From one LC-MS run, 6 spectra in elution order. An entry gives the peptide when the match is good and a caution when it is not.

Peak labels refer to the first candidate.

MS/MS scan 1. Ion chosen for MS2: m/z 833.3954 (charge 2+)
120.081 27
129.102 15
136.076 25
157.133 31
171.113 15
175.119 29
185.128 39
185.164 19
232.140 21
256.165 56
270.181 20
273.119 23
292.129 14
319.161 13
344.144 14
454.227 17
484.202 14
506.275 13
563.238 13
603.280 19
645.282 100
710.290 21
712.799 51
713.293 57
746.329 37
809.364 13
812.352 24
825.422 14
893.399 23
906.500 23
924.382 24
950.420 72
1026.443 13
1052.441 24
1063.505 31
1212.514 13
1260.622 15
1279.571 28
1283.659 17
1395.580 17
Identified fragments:
m/z 120.081: imm. F
m/z 129.102: y1-H2O
m/z 157.133: a2
m/z 171.113: internal LG
m/z 185.128: b2
m/z 256.165: b3
m/z 319.161: y3
m/z 603.280: b6
m/z 645.282: y6
m/z 746.329: y7
m/z 893.399: y8
m/z 950.420: y9
m/z 1063.505: y10
m/z 1279.571: y12
Sequence: AIAMSELGFTPNN[Deamidated]DGK, moderate; AIAMSELGFTPN[Deamidated]NDGK, very weak
The doubt is over which residue is modified.
Precursor neutral mass: 1664.776 Da

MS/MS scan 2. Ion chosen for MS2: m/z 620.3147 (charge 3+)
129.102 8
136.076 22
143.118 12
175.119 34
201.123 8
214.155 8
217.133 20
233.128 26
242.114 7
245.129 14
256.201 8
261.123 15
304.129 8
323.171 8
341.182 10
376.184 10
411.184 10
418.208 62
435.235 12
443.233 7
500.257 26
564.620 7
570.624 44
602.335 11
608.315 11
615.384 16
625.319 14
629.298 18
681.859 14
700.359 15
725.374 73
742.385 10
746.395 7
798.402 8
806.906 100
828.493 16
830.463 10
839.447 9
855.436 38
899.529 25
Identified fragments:
m/z 136.076: imm. Y
m/z 175.119: y1
m/z 201.123: internal SL
m/z 217.133: a2
m/z 233.128: internal PY-CO
m/z 245.129: b2
m/z 261.123: internal PY
m/z 570.624: y14³⁺
m/z 608.315: b5
m/z 625.319: b10²⁺
m/z 681.859: y11²⁺
m/z 725.374: y12²⁺
m/z 798.402: y13-NH3²⁺
m/z 806.906: y13²⁺
m/z 855.436: y14²⁺
Sequence: FPYSLNREELTANFR via the M+2 peak, very strong
Cleavages seen: 7 of 14
Precursor neutral mass: 1857.922 Da (M+2 peak)

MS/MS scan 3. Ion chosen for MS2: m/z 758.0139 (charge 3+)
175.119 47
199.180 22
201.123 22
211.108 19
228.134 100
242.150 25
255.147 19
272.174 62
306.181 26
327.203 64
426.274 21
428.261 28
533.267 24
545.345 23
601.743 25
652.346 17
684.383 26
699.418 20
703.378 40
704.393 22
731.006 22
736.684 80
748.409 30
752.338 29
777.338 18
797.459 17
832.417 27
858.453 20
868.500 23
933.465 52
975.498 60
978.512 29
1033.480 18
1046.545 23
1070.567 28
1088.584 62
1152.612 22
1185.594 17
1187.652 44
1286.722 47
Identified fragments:
m/z 175.119: y1
m/z 255.147: y2-NH3
m/z 272.174: y2
m/z 684.383: y6
m/z 736.684: precursor-CH4SO³⁺
m/z 752.338: precursor-NH3³⁺
m/z 797.459: y7
m/z 868.500: y8
m/z 1070.567: y10
Sequence: AAGM[Oxidation]NLFQTVDSDALNQAVPR + a calcium ion in place of two protons (+37.947 Da) (site open), weak
Precursor neutral mass: 2271.020 Da

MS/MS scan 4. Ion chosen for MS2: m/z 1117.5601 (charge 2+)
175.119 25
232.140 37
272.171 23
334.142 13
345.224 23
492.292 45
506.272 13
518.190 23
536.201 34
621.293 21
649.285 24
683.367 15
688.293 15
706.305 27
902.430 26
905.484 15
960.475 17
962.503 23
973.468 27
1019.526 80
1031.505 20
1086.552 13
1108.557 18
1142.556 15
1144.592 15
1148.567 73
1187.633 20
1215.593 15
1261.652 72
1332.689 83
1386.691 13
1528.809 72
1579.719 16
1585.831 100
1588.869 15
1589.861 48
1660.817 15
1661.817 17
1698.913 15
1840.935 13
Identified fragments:
m/z 175.119: y1
m/z 232.140: y2
m/z 334.142: b3
m/z 345.224: y3
m/z 492.292: y4
m/z 518.190: b5-H2O
m/z 536.201: b5
m/z 621.293: a6
m/z 649.285: b6
m/z 688.293: b7-H2O
m/z 706.305: b7
m/z 902.430: b9
m/z 905.484: y8
m/z 962.503: y9
m/z 973.468: b10
m/z 1019.526: y10
m/z 1086.552: b11
m/z 1108.557: precursor-H2O²⁺
m/z 1148.567: y11
m/z 1215.593: b12
m/z 1261.652: y12
m/z 1332.689: y13
m/z 1528.809: y15
m/z 1585.831: y16
m/z 1698.913: y17
Sequence: LGM[Dioxidation]SDLGPVALEGGGQEVFLGR, strong
Precursor mass error: +0.3 ppm
Cleavages seen: 14 of 21
Precursor neutral mass: 2233.106 Da

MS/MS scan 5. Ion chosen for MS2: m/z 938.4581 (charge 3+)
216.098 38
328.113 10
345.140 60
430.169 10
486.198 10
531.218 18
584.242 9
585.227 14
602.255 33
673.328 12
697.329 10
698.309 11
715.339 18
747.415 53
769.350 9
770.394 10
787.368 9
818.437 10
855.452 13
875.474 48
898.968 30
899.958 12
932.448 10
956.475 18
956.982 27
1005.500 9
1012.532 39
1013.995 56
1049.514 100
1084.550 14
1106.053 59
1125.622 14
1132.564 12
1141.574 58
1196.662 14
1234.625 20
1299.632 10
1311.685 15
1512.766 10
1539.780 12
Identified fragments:
m/z 216.098: b2
m/z 328.113: b3-NH3
m/z 345.140: b3
m/z 430.169: internal NEW
m/z 531.218: b4
m/z 584.242: b5-H2O
m/z 585.227: b5-NH3
m/z 602.255: b5
m/z 697.329: b6-H2O
m/z 698.309: b6-NH3
m/z 715.339: b6
m/z 747.415: y7
m/z 769.350: b7-NH3
m/z 770.394: y15²⁺
m/z 855.452: y17²⁺
m/z 875.474: y9
m/z 898.968: y18²⁺
m/z 932.448: precursor-NH3³⁺
m/z 956.475: y19²⁺
m/z 956.982: y19²⁺ 13C
m/z 1012.532: y10
m/z 1013.995: y20²⁺
m/z 1049.514: y21²⁺
m/z 1106.053: y22²⁺
m/z 1125.622: y11
m/z 1132.564: y23-H2O²⁺
m/z 1141.574: y23²⁺
m/z 1196.662: y12
m/z 1234.625: y24²⁺
m/z 1311.685: y13
m/z 1539.780: y15
Sequence: TNEWALADDSGLEVDALHGAPGLFSAR via the M+1 peak, very strong
Cleavages seen: 16 of 26
Precursor neutral mass: 2812.352 Da (M+1 peak)

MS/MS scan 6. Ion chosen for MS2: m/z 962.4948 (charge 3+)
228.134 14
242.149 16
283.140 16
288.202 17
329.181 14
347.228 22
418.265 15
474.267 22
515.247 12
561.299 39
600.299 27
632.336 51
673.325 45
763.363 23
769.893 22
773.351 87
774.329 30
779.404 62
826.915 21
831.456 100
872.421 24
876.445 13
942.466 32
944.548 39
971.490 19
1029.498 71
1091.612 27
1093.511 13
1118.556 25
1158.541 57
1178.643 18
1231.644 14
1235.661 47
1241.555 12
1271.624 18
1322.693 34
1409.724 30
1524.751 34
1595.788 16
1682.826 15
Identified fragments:
m/z 773.351: y7
m/z 872.421: y8
m/z 971.490: y9
m/z 1118.556: y10
m/z 1231.644: y11
Sequence: GAQGLAEEQLSNLGANVLFVVPGNNDTR via the M+2 peak, weak
Precursor neutral mass: 2884.463 Da (M+2 peak)

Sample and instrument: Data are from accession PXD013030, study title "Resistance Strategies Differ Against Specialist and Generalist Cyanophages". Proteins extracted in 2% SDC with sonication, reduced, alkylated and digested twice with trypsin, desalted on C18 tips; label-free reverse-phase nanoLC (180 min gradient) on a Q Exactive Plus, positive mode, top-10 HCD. Sample details: organism: Synechococcus; treatment: cyanophage infection. Cleaved with trypsin. Fragmentation: HCD.